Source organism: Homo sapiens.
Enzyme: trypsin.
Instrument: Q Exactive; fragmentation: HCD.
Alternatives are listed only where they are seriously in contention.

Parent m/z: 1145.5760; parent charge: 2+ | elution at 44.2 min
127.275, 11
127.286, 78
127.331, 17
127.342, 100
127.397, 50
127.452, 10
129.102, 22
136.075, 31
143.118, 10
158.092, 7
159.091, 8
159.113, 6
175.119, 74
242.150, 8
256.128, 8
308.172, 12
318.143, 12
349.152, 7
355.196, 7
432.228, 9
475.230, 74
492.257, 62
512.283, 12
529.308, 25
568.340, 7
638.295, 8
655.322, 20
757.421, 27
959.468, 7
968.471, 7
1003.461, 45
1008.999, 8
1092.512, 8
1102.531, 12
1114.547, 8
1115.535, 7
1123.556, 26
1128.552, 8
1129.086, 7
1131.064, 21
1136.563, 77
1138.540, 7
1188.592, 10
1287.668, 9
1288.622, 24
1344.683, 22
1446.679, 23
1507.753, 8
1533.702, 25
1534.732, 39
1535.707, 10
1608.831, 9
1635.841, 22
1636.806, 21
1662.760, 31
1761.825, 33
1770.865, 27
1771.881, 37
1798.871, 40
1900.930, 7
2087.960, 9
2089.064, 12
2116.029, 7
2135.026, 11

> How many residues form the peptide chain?
20 residues in total.

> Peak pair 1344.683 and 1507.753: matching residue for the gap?
The spacing of 163.070 matches tyrosine (Y), whose residue mass is 163.063.

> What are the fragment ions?
175.119 → y_1+
492.257 → y_4+
655.322 → y_5+
1003.461 → y_8+
1102.531 → y_9+
1288.622 → y_10+
1446.679 → y_12+
1533.702 → y_13+
1662.760 → y_14+
1761.825 → y_15+
959.468 → y_16++
1008.999 → y_17++
529.308 → b_5+
757.421 → b_7+
1188.592 → b_11+
1287.668 → b_12+
1344.683 → b_13+
1507.753 → b_14+
1798.871 → b_16+
2116.029 → b_19+
158.092 → y_1-NH3+
475.230 → y_4-NH3+
638.295 → y_5-NH3+
256.128 → b_3-H2O+
355.196 → b_4-H2O+
512.283 → b_5-NH3+
968.471 → b_18-NH3++
159.113 → a_2+
1136.563 → prec-H2O++
318.143 → int. YPG
349.152 → int. GYQ
136.075 → imm Y
159.091 → imm W

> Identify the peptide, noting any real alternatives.
VSSVRVQ(+0.98)SGTWVGYQYPGYR, 0.99

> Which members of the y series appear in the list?
y1, y4, y5, y8, y9, y10, y12, y13, y14, y15, y16 and y17.

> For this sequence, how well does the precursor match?
Theoretical m/z = 1145.5662, thus error = +8.6 ppm.

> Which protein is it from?
Beta-crystallin B2 (CRYBB2, P43320), residues 141 to 160.

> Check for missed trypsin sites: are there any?
1 altogether: after R5.